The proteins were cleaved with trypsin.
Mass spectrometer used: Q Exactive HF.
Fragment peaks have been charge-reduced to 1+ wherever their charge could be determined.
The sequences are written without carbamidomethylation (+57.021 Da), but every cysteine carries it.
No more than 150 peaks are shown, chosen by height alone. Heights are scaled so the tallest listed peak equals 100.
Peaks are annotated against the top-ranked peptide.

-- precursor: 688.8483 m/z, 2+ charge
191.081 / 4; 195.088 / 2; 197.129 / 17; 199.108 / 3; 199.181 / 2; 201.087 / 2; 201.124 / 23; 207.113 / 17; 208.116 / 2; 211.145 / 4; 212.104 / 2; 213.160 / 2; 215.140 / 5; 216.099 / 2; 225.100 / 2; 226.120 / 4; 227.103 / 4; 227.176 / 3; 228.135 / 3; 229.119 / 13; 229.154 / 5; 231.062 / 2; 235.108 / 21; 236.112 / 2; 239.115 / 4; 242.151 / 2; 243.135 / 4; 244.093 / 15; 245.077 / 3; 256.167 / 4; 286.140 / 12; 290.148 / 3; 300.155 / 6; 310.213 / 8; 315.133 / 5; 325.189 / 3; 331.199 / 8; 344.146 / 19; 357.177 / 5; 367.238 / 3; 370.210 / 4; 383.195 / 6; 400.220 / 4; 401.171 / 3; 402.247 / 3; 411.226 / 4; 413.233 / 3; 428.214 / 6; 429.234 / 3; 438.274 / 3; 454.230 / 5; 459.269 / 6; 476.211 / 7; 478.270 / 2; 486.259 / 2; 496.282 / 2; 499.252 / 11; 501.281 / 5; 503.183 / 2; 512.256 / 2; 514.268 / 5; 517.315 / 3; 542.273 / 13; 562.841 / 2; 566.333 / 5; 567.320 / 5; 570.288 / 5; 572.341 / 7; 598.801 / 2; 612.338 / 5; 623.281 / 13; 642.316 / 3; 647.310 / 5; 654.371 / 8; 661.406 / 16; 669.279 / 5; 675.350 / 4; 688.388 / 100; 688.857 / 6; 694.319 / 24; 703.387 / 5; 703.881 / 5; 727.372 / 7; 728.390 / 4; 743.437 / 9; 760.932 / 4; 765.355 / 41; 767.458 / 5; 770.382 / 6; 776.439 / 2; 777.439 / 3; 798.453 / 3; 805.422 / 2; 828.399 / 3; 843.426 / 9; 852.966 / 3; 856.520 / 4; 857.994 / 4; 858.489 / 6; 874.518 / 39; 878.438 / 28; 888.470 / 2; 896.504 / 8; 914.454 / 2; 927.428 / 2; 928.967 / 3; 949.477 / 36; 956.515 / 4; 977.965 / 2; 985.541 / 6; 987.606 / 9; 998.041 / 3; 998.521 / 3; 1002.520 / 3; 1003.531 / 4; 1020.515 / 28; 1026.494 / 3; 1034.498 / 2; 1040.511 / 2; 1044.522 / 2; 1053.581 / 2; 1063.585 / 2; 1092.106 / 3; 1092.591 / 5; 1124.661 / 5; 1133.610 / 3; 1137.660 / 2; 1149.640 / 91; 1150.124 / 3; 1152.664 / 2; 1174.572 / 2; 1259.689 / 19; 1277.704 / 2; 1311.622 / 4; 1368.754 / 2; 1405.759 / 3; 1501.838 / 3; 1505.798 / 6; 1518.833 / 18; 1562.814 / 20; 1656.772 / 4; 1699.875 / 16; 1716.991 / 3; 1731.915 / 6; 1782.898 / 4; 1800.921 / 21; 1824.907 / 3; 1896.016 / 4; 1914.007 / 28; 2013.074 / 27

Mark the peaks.
mz,ion
290.15,y2
476.21,y4
623.28,y5
694.32,y6
765.36,y7
878.44,y8
949.48,y9
1020.52,y10
244.09,b3
357.18,b4
428.21,b5
499.25,b6
612.34,b7
216.10,a3
400.22,a5
256.17,internal LAA
300.16,internal GEL

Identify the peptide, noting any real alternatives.
GGELAALAAFGEDR, fairly high, 90%

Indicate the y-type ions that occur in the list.
y2, y4, y5, y6, y7, y8, y9 and y10.